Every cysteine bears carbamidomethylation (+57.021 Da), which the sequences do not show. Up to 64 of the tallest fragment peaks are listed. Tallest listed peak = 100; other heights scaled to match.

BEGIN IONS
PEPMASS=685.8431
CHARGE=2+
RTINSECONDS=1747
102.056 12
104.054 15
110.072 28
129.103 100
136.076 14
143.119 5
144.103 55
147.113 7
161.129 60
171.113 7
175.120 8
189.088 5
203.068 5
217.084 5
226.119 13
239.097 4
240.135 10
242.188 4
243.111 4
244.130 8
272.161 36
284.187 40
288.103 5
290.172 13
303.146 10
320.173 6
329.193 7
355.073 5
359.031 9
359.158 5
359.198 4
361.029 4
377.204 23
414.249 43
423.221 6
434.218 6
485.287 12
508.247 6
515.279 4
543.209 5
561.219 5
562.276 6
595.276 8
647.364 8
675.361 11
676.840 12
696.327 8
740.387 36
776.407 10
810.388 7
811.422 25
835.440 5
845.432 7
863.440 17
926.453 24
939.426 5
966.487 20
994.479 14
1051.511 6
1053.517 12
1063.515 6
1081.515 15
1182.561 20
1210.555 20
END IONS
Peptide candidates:
- YRNQLTSMSEK(me) (prob. 0.85)
- YRNQLTSMSE(me)K (prob. 0.05)
These differ only in where the modification sits.
Modified residues: methylation on K11; Formula: C57H95N17O20S; Theoretical neutral mass: 1369.6660 Da; Bond coverage: 9 of 10; From protein: Flagellar motor rotation protein MotB (MotB, Q1PZJ0); Residues: 49-59
Explained peaks under the best match: 161.129: y1, 290.172: y2, 377.204: y3, 508.247: y4, 595.276: y5, 696.327: y6, 1051.511: y9, 320.173: b2, 434.218: b3, 562.276: b4, 675.361: b5, 776.407: b6, 863.440: b7, 994.479: b8, 1081.515: b9, 1210.555: b10, 143.119: y1-H2O, 144.103: y1-NH3, 272.161: y2-H2O, 359.198: y3-H2O, 303.146: b2-NH3, 845.432: b7-H2O, 423.221: b7-H2O²⁺, 647.364: a5, 966.487: a8, 1053.517: a9, 1182.561: a10, 676.840: prec-H2O²⁺, 189.088: internal TS, 217.084: internal SE, 243.111: internal NQ, 102.056: Imm-E, 104.054: Imm-M, 136.076: Imm-Y

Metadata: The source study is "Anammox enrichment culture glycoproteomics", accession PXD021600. The study's record names Candidatus Kuenenia stuttgartensis and Candidatus Brocadia sapporoensis. Experimental condition: material: enrichment culture biomass. Protein cleavage by trypsin. How were the spectra acquired? On Q Exactive, using HCD.